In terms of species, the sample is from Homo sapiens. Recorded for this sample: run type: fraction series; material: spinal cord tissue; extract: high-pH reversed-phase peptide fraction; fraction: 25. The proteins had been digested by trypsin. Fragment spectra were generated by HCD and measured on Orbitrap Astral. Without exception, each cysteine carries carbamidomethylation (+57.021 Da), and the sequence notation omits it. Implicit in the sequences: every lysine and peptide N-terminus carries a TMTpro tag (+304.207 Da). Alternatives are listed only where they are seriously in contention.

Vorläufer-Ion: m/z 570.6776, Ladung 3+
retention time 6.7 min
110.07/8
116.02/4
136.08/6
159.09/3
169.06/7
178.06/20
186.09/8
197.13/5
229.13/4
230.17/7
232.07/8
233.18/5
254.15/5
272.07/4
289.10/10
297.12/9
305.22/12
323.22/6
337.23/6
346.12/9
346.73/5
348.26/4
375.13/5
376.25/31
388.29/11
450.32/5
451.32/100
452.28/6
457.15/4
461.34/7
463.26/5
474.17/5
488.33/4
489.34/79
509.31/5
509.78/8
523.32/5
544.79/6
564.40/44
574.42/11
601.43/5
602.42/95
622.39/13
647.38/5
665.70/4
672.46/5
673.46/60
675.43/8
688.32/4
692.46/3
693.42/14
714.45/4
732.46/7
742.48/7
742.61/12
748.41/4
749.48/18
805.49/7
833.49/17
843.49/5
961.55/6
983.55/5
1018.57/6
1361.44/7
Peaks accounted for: 451.32: y(1); 564.40: y(2); 692.46: y(3); 346.73: y(3)++; 749.48: y(4); 376.25: b(1); 489.34: b(2); 602.42: b(3); 673.46: b(4); 833.49: b(5); 961.55: b(6); 1018.57: b(7); 675.43: y(3)-NH3; 732.46: y(4)-NH3; 348.26: a(1); 461.34: a(2); 574.42: a(3); 805.49: a(5); 186.09: int(QG); 232.07: int(AC); 289.10: int(CQ); 346.12: int(CQG); 474.17: int(CQGQ); 305.22: cleaved tag
Proposed peptide: ALLACQGQLK
Reliability: confident
Calculated monoisotopic mass: 1709.0155 Da
Precursor mass error: -2.6 ppm
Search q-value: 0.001
Protein: Intermembrane lipid transfer protein VPS13D (VPS13D, Q5THJ4)
Protein positions: 2658-2667
Taxon: Homo sapiens
Order not fixed by the main ion series: none